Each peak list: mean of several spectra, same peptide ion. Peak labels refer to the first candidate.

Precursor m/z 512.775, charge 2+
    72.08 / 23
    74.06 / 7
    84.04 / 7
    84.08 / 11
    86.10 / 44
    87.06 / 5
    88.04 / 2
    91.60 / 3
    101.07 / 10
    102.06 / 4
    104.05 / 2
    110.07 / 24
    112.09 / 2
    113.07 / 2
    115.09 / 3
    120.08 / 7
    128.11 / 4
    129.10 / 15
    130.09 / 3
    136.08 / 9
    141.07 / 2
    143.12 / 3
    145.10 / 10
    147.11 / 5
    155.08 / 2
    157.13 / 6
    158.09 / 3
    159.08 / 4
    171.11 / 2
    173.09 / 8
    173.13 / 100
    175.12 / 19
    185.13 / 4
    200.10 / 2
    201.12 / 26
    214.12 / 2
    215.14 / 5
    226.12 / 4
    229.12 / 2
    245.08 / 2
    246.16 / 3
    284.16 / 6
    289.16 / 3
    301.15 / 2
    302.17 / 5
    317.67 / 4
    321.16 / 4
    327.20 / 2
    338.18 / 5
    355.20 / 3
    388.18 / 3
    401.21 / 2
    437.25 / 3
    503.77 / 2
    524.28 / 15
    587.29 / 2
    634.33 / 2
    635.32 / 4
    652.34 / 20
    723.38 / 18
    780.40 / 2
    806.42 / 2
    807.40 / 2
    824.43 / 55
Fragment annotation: 72.08 imm V; 74.06 imm T; 84.04 imm Q-NH3; 86.10 imm L/I; 101.07 imm Q; 112.09 imm R-NH3; 136.08 imm Y; 145.10 internal TA-CO; 155.08 internal TA-H2O; 158.09 y1-NH3; 173.09 internal TA; 173.13 a2; 175.12 y1; 200.10 internal AQ; 201.12 b2; 215.14 internal IT; 284.16 b3-H2O; 301.15 internal TAQ; 302.17 b3; 317.67 y5-H2O++; 321.16 y2-NH3; 338.18 y2; 355.20 b4-H2O; 388.18 internal TAQS; 437.25 y3; 503.77 precursor-H2O++; 524.28 y4; 634.33 y5-H2O; 635.32 y5-NH3; 652.34 y5; 723.38 y6; 806.42 y7-H2O; 807.40 y7-NH3; 824.43 y7
What it could be:
  SITAQSVYR	0.99
Chemical formula: C44H73N13O15; Explained intensity: 77%; Species: Escherichia coli; Order not fixed by the main ion series: S1-I2

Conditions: This sample is of Escherichia coli origin. How were the ions fragmented? By HCD.